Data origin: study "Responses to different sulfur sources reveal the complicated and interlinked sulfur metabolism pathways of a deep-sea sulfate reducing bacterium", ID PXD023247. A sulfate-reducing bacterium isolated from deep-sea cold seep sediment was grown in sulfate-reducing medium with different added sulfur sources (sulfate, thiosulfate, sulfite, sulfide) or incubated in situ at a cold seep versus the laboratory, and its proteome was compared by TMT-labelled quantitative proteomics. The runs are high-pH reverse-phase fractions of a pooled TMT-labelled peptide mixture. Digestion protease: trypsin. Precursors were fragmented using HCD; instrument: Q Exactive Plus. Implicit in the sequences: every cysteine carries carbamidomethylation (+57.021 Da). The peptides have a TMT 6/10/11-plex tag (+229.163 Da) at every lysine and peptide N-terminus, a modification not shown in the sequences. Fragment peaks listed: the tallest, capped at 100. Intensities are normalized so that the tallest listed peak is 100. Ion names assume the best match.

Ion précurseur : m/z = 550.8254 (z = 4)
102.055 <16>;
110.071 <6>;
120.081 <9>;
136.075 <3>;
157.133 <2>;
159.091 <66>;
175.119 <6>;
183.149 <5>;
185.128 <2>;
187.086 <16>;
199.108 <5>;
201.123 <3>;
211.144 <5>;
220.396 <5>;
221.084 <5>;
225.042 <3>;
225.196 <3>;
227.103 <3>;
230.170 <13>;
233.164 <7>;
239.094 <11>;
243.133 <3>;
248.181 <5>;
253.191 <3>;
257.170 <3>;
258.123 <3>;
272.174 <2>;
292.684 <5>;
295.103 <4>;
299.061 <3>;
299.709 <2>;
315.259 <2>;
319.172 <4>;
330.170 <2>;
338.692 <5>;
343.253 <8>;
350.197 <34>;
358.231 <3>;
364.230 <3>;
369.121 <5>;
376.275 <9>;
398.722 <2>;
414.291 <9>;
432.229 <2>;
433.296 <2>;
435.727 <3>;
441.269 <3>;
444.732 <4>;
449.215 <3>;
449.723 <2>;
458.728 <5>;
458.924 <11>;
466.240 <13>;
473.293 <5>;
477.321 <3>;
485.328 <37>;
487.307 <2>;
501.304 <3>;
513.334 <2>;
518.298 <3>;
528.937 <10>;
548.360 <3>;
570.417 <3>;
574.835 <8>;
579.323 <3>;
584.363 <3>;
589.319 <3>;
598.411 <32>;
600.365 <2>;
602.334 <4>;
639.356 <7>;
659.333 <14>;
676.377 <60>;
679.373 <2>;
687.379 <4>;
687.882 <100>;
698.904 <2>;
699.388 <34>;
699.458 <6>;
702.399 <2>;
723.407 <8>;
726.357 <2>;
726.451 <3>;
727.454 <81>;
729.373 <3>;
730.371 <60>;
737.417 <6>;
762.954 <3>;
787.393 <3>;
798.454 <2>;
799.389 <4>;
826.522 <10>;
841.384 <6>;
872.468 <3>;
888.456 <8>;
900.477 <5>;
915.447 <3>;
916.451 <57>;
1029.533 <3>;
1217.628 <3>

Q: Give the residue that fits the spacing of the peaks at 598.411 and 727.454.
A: With a residue mass of 129.043, glutamate (E) matches the gap of 129.043.

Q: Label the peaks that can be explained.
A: y1 +R = 175.119, y3 +GS = 319.172, y4 +F = 466.240, y5 +L = 579.323, y6 +P = 676.377, y6^2 = 338.692, y8^2 +KD = 574.835, y9^2 +E = 639.356, y10^2 +P = 687.882, y10^3 = 458.924, y11^2 +V = 737.417, b1 +I = 343.253, b2 +A = 414.291, b3 +A = 485.328, b4 +L = 598.411, b5 +E = 727.454, b6 +V = 826.522, b10^2 = 762.954, y4-NH3 = 449.215, y10-NH3^2 = 679.373, a1 = 315.259, a4 = 570.417, a5 = 699.458, int. AL-CO = 157.133, int. PL-CO = 183.149, int. AL = 185.128, int. PE-CO = 199.108, int. PL = 211.144, int. PE = 227.103, int. LE = 243.133, int. KD = 473.293, int. EK = 487.307, int. PEK = 584.363, int. EKD = 602.334, int. PEKD = 699.388, E immonium = 102.055, F immonium = 120.081, cleaved tag = 230.170

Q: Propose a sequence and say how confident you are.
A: IAALEVPEKDPLFGSR
Estimated probability: 99%

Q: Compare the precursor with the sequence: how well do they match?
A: The m/z calculates to 550.8240, so the error is +2.5 ppm.

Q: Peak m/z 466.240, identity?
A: mz=466.240; ion=y4; description=the last 4 residues (FGSR), charge 1+

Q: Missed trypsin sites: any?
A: The peptide has 1, after K9.

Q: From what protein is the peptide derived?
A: Cupin type-1 domain-containing protein (DQK91_07565, A0A6P1ZKG4), residues 158 to 173.